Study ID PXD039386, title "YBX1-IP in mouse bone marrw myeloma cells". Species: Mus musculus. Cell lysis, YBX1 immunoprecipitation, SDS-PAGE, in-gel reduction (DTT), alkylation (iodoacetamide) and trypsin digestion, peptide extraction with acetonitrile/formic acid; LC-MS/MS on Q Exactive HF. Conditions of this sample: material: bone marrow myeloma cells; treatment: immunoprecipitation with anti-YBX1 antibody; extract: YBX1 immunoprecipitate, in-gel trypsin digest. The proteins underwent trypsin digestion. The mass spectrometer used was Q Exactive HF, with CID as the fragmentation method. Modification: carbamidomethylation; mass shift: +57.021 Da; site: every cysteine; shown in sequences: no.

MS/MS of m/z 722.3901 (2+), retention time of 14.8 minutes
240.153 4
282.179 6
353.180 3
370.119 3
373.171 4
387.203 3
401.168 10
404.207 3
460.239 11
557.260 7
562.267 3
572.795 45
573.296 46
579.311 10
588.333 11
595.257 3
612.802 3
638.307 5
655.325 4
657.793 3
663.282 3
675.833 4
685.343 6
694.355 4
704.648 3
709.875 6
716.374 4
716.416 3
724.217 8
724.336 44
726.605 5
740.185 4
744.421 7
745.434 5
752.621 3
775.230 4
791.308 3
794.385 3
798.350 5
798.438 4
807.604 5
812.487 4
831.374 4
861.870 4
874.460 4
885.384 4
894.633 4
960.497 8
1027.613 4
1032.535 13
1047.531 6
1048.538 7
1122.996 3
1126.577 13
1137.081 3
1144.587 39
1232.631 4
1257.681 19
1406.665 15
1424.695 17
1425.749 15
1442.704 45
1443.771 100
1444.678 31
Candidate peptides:
1) VSLPSSEGVKPSEK, probability 0.99
Monoisotopic mass: 1442.7617 Da
Error: +2.8 ppm
Intensity explained: 45%
Bonds covered: 6 of 13
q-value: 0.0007
Source protein: Zinc finger transcription factor Trps1 (Trps1, Q925H1)
Species: Mus musculus
Measured neutral mass: 1442.766 Da
Order taken from the database: V1-L3, S6-E7, G8-V9, P11-K14
Matched peaks: 460.239 y4, 588.333 y5, 744.421 y7, 960.497 y9, 1047.531 y10, 1144.587 y11, 572.795 y11^2+, 1126.577 y11-H2O, 282.179 b3-H2O, 1443.771 prec, 373.171 int SEGV, 401.168 int PSSE, 573.296 y11^2+ isotope, 1048.538 y10 isotope